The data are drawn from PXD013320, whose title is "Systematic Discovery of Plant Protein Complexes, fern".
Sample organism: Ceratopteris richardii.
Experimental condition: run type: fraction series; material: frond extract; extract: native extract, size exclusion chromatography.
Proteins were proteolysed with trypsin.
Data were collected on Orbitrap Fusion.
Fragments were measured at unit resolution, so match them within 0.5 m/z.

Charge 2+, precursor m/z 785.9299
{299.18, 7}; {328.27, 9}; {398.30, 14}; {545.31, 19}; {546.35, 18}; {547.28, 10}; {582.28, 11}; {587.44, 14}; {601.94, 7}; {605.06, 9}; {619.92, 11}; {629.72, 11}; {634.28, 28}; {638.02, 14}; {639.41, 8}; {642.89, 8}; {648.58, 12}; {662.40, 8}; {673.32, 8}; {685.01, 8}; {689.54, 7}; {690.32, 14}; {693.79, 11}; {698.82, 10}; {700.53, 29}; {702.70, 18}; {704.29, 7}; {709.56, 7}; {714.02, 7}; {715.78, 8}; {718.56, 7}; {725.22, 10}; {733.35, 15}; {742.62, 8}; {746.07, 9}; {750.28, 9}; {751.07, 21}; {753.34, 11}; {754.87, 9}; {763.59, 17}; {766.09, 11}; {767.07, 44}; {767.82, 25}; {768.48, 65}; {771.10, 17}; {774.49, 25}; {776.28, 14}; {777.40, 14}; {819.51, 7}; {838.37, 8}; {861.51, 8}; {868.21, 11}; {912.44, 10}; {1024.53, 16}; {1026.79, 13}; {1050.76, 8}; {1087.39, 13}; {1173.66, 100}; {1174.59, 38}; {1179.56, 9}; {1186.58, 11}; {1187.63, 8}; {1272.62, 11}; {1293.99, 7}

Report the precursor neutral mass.
From (m/z − 1.00728) × 2 we get 1569.845 Da.

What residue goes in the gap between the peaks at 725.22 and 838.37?
For a gap of 113.15, the match is leucine or isoleucine (L/I), with residue mass 113.08.

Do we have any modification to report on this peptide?
Yes, as follows: oxidation on M12.

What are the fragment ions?
634.28 (y_5), 733.35 (y_6), 1173.66 (y_10), 587.44 (y_10^2), 1272.62 (y_11), 299.18 (b_3), 398.30 (b_4), 725.22 (b_7), 838.37 (b_8), 1050.76 (b_10), 582.28 (a_6), 1174.59 (y_10 isotope)

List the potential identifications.
GQLVPDDIVIQM(+15.99)VK
Confidence: 99%

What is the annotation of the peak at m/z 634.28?
m/z 634.28 is identified as y_5, representing the last 5 residues (IQMVK), charge 1+.

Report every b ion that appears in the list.
b3, b4, b7, b8 and b10.

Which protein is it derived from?
adenylate kinase (KP509_13G038800, A0A8T2TKA4), residues 141 to 154.